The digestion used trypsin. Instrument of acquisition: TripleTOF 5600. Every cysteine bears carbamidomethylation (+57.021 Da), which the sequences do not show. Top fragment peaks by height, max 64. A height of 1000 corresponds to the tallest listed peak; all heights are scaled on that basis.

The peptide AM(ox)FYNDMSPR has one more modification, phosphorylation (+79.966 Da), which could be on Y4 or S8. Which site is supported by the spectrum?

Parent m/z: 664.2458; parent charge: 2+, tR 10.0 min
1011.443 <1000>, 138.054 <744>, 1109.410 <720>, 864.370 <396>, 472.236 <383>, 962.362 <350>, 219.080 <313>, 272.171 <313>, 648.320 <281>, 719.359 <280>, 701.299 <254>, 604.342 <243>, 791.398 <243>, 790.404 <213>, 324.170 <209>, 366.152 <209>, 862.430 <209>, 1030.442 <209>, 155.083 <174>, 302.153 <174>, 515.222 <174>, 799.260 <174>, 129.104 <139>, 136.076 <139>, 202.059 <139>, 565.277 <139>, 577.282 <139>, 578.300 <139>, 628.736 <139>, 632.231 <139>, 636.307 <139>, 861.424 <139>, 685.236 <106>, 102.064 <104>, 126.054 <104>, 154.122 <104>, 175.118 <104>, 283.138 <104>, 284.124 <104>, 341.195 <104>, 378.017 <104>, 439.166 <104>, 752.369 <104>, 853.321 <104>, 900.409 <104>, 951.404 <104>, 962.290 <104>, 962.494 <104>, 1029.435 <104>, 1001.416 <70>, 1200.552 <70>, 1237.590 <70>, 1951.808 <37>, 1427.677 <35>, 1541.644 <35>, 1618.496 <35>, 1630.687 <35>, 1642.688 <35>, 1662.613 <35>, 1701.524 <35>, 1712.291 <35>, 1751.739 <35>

The fragment evidence, y3 at 439.166 and y5 at 685.236, agrees with S8 but not with Y4. So it is S8: AM(ox)FYNDMS(ph)PR.

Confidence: 0.99
Annotation:
  136.076 Y immonium
  155.083 b2-CH4SO
  175.118 y1
  219.080 b2
  272.171 y2
  341.195 y3-H3PO4
  366.152 b3
  439.166 y3
  472.236 y4-H3PO4
  628.736 y9++
  685.236 y5
  701.299 y6-H3PO4
  864.370 y7-H3PO4
  962.362 y7
  1011.443 y8-H3PO4
  1109.410 y8